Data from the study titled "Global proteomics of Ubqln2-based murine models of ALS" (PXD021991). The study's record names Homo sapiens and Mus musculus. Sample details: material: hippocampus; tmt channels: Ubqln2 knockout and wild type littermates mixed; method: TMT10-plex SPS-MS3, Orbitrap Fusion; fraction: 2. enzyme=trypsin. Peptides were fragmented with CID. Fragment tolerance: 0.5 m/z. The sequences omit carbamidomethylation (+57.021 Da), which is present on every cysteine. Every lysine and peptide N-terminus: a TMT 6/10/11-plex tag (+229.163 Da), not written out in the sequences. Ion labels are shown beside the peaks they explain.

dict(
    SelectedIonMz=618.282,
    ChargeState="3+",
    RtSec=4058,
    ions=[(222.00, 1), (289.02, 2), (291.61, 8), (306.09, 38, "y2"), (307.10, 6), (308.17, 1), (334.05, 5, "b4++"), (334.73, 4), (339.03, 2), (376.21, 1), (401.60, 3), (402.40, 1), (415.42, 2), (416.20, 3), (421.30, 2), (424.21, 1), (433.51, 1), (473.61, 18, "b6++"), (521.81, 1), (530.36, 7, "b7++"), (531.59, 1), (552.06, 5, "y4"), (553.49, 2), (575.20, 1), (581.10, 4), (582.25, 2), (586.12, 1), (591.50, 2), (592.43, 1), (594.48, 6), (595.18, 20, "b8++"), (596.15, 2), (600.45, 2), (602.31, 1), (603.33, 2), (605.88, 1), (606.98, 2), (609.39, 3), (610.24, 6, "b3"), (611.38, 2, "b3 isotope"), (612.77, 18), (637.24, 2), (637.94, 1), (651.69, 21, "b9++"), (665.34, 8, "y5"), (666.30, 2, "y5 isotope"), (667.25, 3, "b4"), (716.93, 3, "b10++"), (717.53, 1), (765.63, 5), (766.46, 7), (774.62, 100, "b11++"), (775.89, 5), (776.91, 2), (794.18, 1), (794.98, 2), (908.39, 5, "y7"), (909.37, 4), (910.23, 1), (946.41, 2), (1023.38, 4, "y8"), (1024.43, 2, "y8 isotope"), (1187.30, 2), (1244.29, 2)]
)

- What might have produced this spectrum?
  {"GWHGYDNELMDMR": 0.99}

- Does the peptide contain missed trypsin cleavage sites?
  It has none.

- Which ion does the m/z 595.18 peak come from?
  Identity of m/z 595.18: b8++ - the first 8 residues (GWHGYDNE), charge 2+.

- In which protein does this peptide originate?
  Glycerophosphocholine cholinephosphodiesterase ENPP6 (ENPP6, Q6UWR7, Homo sapiens), residues 352 to 364; it is shared, with other genes numbering 1.

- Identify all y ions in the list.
  y2, y4, y5, y7 and y8.